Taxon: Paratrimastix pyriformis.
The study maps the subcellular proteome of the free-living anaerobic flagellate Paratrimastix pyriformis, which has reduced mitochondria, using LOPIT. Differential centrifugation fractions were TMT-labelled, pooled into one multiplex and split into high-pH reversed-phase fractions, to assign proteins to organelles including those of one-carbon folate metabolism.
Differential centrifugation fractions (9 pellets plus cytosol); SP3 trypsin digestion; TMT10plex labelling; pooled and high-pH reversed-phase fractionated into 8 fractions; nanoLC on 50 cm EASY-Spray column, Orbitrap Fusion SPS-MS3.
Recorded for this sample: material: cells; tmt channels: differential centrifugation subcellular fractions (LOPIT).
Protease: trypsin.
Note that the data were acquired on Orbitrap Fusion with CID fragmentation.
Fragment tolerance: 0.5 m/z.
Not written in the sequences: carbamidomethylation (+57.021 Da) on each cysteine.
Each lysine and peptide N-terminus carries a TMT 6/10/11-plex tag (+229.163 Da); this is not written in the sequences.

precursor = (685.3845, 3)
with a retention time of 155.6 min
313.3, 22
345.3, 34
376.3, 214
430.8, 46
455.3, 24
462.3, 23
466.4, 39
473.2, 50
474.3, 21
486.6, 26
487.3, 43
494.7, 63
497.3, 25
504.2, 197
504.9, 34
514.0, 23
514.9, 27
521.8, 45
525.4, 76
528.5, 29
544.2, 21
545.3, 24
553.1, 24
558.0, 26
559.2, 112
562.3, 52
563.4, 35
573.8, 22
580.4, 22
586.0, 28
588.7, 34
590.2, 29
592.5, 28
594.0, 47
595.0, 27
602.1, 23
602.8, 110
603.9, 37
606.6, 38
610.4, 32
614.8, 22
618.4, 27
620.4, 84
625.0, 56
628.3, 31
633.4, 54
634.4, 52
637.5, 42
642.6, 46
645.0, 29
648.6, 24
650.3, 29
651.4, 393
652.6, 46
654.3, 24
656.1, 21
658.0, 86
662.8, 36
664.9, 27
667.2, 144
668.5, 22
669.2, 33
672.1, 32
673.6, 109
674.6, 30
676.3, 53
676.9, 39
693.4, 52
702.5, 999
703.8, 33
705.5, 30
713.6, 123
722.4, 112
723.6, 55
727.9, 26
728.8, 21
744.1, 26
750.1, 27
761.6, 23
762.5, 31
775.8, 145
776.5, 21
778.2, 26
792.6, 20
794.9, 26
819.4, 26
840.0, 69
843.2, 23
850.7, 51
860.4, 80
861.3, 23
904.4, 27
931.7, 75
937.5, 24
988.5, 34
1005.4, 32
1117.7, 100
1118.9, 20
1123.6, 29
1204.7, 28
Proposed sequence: N(+0.98)LLAAFAGESQAFQK [98%]
Modifications: deamidation on N1
Theoretical neutral mass: 2053.1250 Da
Precursor mass error: +3.3 ppm
From protein: Rubrerythrin family protein (PAPYR_10151, A0ABQ8U6J6)
Taxon: Paratrimastix pyriformis
Observed mass: 2053.132 Da
Matched peaks:
y1 376.3
y2 504.2
y3 651.4
y4 722.4
y6 937.5
y8 1123.6
b1 345.3
b5 713.6
b6 860.4
b8 988.5
b9 1117.7
b9(2+) 559.2
b10 1204.7
b10(2+) 602.8
b11(2+) 667.2
b12(2+) 702.5
b13(2+) 775.8
b11-H2O(2+) 658.0
y3+i 652.6
b6+i 861.3
b9+i 1118.9